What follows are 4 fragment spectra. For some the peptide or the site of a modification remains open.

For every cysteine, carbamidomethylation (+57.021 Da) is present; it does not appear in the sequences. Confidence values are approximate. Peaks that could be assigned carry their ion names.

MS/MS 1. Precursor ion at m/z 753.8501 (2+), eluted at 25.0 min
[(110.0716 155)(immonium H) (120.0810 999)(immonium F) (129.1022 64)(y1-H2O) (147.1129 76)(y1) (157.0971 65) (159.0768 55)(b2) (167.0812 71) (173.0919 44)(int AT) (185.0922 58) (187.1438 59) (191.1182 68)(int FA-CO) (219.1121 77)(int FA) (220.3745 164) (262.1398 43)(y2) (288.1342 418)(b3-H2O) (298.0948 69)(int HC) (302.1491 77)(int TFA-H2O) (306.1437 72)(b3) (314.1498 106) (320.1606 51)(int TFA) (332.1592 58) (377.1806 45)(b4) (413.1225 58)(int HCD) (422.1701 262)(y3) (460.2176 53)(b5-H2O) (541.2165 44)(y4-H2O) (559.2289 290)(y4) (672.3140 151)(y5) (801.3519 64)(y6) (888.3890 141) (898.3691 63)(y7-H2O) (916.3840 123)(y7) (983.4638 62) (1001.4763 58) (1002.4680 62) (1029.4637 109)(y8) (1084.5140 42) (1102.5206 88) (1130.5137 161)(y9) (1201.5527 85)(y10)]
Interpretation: GTFATLS(fo)ELHCDK 90%
Theoretical neutral mass: 1505.6820 Da | Cleavages seen: 11 of 12

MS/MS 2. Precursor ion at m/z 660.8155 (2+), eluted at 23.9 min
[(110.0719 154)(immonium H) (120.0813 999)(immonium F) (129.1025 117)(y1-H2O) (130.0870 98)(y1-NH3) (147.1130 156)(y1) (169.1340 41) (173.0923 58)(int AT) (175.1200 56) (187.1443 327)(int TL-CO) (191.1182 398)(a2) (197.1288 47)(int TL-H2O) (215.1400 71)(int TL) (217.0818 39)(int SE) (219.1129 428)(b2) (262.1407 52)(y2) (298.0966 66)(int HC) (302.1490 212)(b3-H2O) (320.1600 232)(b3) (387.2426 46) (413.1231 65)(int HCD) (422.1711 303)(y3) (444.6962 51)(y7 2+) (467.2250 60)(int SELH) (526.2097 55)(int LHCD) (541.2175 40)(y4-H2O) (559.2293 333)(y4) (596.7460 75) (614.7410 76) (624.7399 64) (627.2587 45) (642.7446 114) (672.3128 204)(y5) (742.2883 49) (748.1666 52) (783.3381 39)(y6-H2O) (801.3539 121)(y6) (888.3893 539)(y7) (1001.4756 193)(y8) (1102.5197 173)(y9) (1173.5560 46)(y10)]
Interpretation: FATLSELHCDK 99%
Theoretical neutral mass: 1319.6180 Da | Cleavages seen: 10 of 10

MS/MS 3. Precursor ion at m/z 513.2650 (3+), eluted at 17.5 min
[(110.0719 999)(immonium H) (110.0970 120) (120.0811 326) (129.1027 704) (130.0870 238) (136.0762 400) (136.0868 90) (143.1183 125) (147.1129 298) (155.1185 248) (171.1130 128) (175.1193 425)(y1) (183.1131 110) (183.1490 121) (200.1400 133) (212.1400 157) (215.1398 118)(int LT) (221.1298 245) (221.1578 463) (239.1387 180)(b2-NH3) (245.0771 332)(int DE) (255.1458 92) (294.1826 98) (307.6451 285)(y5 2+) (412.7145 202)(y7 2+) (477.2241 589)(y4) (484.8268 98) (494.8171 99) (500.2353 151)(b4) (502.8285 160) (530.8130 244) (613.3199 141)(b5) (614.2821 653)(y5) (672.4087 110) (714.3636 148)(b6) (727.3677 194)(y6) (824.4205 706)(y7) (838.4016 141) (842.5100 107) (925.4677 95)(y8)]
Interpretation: (+26)-TKDELTPLHCAAR 80%

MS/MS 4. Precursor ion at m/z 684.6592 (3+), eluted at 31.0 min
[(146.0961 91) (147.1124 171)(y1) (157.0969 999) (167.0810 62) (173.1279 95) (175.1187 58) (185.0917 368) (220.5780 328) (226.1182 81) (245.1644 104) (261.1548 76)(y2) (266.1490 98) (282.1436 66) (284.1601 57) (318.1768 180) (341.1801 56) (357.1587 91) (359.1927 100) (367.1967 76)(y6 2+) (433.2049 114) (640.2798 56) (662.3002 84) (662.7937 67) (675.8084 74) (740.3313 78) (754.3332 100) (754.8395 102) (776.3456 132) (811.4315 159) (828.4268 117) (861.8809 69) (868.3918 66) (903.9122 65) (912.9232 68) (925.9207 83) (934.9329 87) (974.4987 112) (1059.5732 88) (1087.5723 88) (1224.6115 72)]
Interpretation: ELKCDNSEELTTNEKNK 25% or VTEATITGLIQGEEYSFR and a calcium ion in place of two protons (+37.947 Da), position not fixed by the fragments 20%
The evidence is split between these peptides.

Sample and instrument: The proteins were cleaved with trypsin. Instrument = Q Exactive HF; fragmentation = HCD.